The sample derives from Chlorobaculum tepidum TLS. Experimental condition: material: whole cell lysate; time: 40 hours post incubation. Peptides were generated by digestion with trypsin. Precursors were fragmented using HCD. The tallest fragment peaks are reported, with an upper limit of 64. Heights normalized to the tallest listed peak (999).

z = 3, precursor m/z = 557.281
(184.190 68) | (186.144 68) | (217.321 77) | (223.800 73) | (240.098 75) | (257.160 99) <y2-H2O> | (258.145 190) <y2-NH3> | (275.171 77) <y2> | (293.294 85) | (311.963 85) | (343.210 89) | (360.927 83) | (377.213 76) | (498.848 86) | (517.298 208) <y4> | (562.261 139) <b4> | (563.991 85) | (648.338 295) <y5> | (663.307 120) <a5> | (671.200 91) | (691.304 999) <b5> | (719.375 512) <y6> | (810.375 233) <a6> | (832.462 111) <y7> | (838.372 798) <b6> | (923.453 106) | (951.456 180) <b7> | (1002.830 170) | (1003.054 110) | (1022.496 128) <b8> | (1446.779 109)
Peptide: RFEEEFLAMLEQK
ID confidence: confident
Chemical formula: C75H116N18O23S
Calculated mass: 1668.8181 Da
Cleavages seen: 7 of 12
Protein match: ATP synthase subunit alpha (atpA, Q8KAW8)
Position in protein: 475-487
Species: Chlorobaculum tepidum
Measured neutral mass: 1668.821 Da